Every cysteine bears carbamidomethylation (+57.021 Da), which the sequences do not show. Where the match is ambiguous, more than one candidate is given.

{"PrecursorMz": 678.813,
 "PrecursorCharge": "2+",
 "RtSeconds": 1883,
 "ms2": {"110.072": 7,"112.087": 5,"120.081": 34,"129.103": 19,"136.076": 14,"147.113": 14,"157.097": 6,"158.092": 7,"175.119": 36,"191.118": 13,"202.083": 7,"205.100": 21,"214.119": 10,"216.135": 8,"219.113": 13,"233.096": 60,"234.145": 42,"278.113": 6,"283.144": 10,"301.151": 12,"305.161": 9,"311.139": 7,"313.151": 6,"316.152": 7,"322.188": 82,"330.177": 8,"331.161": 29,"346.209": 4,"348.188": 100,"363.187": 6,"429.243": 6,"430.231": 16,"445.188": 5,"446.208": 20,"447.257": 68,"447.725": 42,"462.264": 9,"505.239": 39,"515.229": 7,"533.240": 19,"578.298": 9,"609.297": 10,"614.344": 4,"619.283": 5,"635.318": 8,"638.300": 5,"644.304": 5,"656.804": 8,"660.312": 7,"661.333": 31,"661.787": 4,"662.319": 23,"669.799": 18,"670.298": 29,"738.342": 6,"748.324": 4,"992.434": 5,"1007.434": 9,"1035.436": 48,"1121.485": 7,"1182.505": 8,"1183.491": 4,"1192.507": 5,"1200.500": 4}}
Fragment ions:
- y1, 175.119
- y2, 322.188
- y5, 609.297
- y6, 738.342
- y7++, 447.725
- y8++, 505.239
- b2, 219.113
- b5, 619.283
- b6, 748.324
- b9, 1035.436
- b10, 1182.505
- y1-NH3, 158.092
- y2-NH3, 305.161
- y8-NH3, 992.434
- y9-NH3, 1121.485
- b8-NH3++, 445.188
- a2, 191.118
- p-NH3++, 670.298
- immonium R-NH3, 112.087
- immonium F, 120.081
Peptide call: FAEDRETGEFR, high, 99%
PTMs: none | Elemental formula: C58H85N17O21 | Calculated monoisotopic mass: 1355.6106 Da | Cleavages seen: 7 of 10 | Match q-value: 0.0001 | Protein match: Protein for assembly of pre-ribosomal particles containing 18S rRNA (Esi_0145_0036, D8LF99) | Residues: 407-417 | Organism: Ectocarpus siliculosus | Observed mass: 1355.611 Da | Order not fixed by the main ion series: F1-A2, T7-E9

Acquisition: Species sampled: Ectocarpus siliculosus. Experimental condition: strain: Ec32; material: histones from isolated nuclei; extract: acid-extracted histones, SDS-PAGE gel band, protease digest. The digest was prepared with trypsin. The fragmentation method was HCD, and the measurements were made on Q Exactive HF-X.